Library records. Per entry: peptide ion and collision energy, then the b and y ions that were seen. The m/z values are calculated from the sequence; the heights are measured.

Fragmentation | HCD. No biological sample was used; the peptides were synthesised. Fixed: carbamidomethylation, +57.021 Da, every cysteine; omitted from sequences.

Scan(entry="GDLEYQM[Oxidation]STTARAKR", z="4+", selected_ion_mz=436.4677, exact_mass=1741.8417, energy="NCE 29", peaks=[(445.762,100,"y8(2+)"),(519.280,77,"y9(2+)"),(402.246,31,"y7(2+)"),(443.563,30,"y11(3+)"),(664.841,30,"y11(2+)"),(583.309,27,"y10(2+)"),(175.119,23,"y1"),(173.056,19,"b2"),(351.722,17,"y6(2+)"),(286.140,13,"b3"),(729.362,10,"y12(2+)"),(389.208,9,"y10(3+)"),(415.182,7,"b4"),(524.272,5,"y13(3+)"),(578.246,5,"b5"),(374.251,3,"y3"),(346.522,2,"y9(3+)"),(706.304,2,"b6"),(301.198,1,"y5(2+)")])

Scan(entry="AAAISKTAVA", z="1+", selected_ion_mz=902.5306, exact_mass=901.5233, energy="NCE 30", peaks=[(214.119,100,"b3"),(643.377,86,"b7"),(714.414,77,"b8"),(813.483,76,"b9"),(327.203,56,"b4"),(414.235,40,"b5"),(489.303,32,"y5"),(542.330,29,"b6"),(576.335,27,"y6"),(143.081,11,"b2")])

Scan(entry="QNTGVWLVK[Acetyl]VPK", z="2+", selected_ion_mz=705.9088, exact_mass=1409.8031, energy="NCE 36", peaks=[(244.166,100,"y2"),(911.571,26,"y7"),(513.340,20,"y4"),(612.408,20,"y5"),(343.234,18,"y3"),(243.109,17,"b2"),(725.492,17,"y6"),(147.113,14,"y1"),(1067.661,6,"y9"),(344.156,5,"b3"),(401.178,4,"b4"),(1010.640,3,"y8"),(1168.709,3,"y10"),(898.478,1,"b8")])